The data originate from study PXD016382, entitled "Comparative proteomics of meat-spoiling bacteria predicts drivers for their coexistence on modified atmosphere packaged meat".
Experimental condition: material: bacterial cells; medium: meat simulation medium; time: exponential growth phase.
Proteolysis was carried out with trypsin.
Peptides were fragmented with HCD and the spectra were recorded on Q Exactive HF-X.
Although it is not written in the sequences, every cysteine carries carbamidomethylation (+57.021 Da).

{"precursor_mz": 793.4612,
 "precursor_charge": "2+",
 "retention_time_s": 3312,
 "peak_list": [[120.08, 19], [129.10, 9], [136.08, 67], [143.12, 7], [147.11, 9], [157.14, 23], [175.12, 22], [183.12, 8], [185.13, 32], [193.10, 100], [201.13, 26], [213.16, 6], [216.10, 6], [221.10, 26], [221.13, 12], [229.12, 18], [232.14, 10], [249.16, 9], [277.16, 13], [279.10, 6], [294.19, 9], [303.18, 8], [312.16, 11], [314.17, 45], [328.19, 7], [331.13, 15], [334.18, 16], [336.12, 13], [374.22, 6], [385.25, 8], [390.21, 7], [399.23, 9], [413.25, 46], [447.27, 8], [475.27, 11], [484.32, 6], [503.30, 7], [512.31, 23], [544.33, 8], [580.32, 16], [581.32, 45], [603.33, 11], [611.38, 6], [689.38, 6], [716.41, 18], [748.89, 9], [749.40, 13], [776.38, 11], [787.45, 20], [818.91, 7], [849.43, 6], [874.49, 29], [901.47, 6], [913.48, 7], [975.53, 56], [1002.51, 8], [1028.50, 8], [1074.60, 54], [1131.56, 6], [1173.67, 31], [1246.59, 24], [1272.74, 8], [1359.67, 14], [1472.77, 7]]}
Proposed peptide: AIEVVVTSALQTAAGR
P(correct): 99%
Precursor mass error: +15.3 ppm
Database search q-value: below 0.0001
Annotated peaks: 157.14 = a2+; 175.12 = y1+; 183.12 = VT-H2O internal; 185.13 = b2+; 201.13 = VT internal; 229.12 = EV internal; 232.14 = y2+; 303.18 = y3+; 314.17 = b3+; 328.19 = EVV internal; 374.22 = y4+; 385.25 = a4+; 413.25 = b4+; 475.27 = y5+; 484.32 = a5+; 512.31 = b5+; 603.33 = y6+; 611.38 = b6+; 716.41 = y7+; 787.45 = y8+; 874.49 = y9+; 975.53 = y10+; 1074.60 = y11+; 1173.67 = y12+; 1272.74 = y13+